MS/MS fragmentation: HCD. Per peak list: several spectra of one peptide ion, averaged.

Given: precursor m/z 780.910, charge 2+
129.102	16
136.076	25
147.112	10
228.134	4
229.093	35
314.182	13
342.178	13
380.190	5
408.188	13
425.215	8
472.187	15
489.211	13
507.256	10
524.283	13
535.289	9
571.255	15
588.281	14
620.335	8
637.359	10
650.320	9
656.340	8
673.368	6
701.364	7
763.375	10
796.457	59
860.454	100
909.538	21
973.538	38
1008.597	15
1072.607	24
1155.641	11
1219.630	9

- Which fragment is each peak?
  129.102 y1-H2O | 147.112 y1 | 228.134 int. NL | 229.093 b3 | 314.182 a4 | 342.178 b4 | 425.215 b5-CH4SO | 472.187 b5-NH3 | 489.211 b5 | 524.283 b6-CH4SO | 535.289 y4 | 571.255 b6-NH3 | 588.281 b6 | 637.359 b7-CH4SO | 650.320 y5 | 673.368 a7 | 701.364 b7 | 796.457 y7-CH4SO | 860.454 y7 | 909.538 y8-CH4SO | 973.538 y8 | 1008.597 y9-CH4SO | 1072.607 y9 | 1155.641 y10-CH4SO | 1219.630 y10

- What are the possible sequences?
  GGNLM[Oxidation]VLPLDQM[Oxidation]LK
Confidence in the match: confident
Other possibilities: none

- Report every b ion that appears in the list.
  b3, b4, b5, b6 and b7.

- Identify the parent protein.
  Modulator of FtsH protease HflK (hflK, P0ABC7), residues 347 to 360.

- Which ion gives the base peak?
  m/z 860.454 is due to y7, that is, the last 7 residues (PLDQMLK), charge 1+.

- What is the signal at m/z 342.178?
  The m/z 342.178 peak is b4, meaning the first 4 residues (GGNL), charge 1+.